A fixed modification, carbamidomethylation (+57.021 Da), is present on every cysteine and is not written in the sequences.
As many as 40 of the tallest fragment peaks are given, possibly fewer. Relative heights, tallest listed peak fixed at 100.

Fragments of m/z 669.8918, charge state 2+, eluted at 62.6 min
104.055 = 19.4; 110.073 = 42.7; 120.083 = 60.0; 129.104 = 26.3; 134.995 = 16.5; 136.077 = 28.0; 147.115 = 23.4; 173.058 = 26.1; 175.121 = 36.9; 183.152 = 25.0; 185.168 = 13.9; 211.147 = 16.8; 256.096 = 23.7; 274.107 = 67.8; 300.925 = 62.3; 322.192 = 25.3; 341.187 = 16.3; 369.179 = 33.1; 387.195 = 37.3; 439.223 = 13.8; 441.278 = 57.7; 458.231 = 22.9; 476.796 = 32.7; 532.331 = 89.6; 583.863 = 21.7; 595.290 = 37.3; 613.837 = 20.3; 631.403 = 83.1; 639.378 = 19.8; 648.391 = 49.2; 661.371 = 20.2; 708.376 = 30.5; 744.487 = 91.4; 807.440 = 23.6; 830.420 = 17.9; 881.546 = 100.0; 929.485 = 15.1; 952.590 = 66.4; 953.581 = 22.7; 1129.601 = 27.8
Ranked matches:
1. (carb)-ETIAHLVPLFR: 0.90
Molecular formula: C62H99N17O16; Intensity explained: 73%; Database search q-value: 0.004; Protein's organism: Brochothrix thermosphacta; Precursor neutral mass: 1337.769 Da
What each peak is: immonium H 110.073, immonium F 120.083, b(1) 173.058, y(1) 175.121, int. PL-CO 183.152, int. PL 211.147, b(2)-H2O 256.096, b(2) 274.107, y(2) 322.192, b(3)-H2O 369.179, b(3) 387.195, y(7)++ 441.278, b(4) 458.231, y(8)++ 476.796, y(4) 532.331, y(10)++ 583.863, b(5) 595.290, y(5) 631.403, parent-NH3++ 661.371, b(6) 708.376, y(6) 744.487, b(7) 807.440, y(7) 881.546, y(8) 952.590

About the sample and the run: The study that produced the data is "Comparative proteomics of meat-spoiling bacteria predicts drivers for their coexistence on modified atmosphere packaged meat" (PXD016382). The sample: material: bacterial cells; medium: meat simulation medium; time: exponential growth phase. Digest: trypsin. The instrument was Q Exactive HF-X, and the fragmentation method was HCD.